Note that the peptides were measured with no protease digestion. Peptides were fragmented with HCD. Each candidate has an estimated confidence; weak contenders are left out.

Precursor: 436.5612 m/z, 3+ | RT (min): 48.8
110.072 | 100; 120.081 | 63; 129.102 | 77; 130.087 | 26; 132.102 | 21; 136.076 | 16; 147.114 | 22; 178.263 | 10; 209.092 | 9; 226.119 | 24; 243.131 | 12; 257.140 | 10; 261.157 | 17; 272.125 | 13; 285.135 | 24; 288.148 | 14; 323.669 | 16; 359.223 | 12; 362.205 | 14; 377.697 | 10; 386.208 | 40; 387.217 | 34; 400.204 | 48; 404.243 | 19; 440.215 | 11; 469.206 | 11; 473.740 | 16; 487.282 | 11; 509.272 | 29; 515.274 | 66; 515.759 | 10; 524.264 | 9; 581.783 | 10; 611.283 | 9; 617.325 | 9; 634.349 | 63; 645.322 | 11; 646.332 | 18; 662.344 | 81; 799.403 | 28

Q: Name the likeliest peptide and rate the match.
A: RMVQFHFTNK (prob. 99%)

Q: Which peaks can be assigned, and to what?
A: 110.072 (immonium H); 120.081 (immonium F); 129.102 (y1-H2O); 130.087 (y1-NH3); 147.114 (y1); 257.140 (internal FH-CO); 261.157 (y2); 285.135 (internal FH); 288.148 (b2); 323.669 (y5 2+); 359.223 (a3); 362.205 (y3); 387.217 (b3); 400.204 (b6 2+); 473.740 (b7 2+); 487.282 (a4); 509.272 (y4); 515.274 (b4); 524.264 (b8 2+); 634.349 (a5); 645.322 (b5-NH3); 646.332 (y5); 662.344 (b5); 799.403 (b6)

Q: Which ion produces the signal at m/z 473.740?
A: The peak at m/z 473.740 is b7 2+: the first 7 residues (RMVQFHF), charge 2+.

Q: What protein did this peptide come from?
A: Mediator of RNA polymerase II transcription subunit 25 (MED25, Q71SY5), residues 469 to 478.

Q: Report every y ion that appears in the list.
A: y1, y2, y3, y4 and y5.

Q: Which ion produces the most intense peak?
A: The peak at m/z 110.072 belongs to immonium H, i.e. the immonium ion of histidine.